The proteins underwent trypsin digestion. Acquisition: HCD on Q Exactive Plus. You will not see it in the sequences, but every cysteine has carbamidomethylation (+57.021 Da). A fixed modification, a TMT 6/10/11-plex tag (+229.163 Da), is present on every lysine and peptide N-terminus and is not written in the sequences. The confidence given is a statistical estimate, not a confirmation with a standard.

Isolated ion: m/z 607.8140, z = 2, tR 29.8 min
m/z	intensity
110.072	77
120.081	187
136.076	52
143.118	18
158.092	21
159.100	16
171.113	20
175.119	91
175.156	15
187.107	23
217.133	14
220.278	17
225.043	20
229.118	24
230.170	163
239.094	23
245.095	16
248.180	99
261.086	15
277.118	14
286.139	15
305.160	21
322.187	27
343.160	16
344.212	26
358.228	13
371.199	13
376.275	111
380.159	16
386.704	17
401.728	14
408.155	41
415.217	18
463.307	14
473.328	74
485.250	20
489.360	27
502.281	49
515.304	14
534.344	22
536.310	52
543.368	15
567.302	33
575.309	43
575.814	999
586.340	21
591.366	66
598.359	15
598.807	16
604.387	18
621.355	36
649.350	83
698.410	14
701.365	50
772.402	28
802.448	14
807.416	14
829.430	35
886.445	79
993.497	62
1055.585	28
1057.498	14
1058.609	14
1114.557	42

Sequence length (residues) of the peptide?
Its length is 8 residues.

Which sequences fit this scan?
NSAFPM(+15.99)FR 0.99

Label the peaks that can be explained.
  575.814 precursor-CH4SO^2
  120.081 imm F
  230.170 whole tag
  175.119 y1
  649.350 b4
  502.281 b3
  621.355 a4
  322.187 y2
  344.212 b1
  158.092 y1-NH3
  305.160 y2-NH3
  485.250 b3-NH3
  598.807 precursor-H2O^2
  807.416 y7-CH4SO

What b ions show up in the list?
b1, b3 and b4.

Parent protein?
Phage portal protein (E8L03_00360, A0ABX6NCI9), residues 265 to 272 (shared; other genes: 1).